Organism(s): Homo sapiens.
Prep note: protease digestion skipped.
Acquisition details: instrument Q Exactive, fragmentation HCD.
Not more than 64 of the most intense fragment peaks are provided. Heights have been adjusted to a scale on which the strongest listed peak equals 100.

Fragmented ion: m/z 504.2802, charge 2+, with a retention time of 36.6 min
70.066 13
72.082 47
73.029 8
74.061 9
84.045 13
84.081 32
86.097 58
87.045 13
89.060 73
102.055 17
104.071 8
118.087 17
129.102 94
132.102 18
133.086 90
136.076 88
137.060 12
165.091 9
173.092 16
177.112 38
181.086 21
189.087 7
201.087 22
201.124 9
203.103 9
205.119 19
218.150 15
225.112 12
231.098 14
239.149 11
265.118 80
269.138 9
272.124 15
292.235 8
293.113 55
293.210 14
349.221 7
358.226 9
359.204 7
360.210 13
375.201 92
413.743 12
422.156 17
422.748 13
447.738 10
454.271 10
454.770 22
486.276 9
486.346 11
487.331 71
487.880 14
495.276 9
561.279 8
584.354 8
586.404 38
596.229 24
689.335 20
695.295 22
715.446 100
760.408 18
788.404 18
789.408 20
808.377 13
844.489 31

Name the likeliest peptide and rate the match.
YEEVARKL, probability 99%

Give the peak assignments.
ion	m/z
immonium V	72.082
immonium E-H2O	84.045
immonium K-NH3	84.081
immonium L/I	86.097
immonium E	102.055
y1	132.102
immonium Y	136.076
a2	265.118
b2	293.113
y6-H2O²⁺	349.221
y6²⁺	358.226
y7-H2O²⁺	413.743
b3	422.156
y7²⁺	422.748
y4	487.331
p-H2O²⁺	495.276
y5	586.404
y6	715.446
y7	844.489

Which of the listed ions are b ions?
b2 and b3.

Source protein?
Tropomyosin beta chain (TPM2, P07951), residues 162 to 169 (other genes whose proteins hold it: 3).

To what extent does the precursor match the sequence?
The calculated m/z is 504.2796, so the error is +1.1 ppm.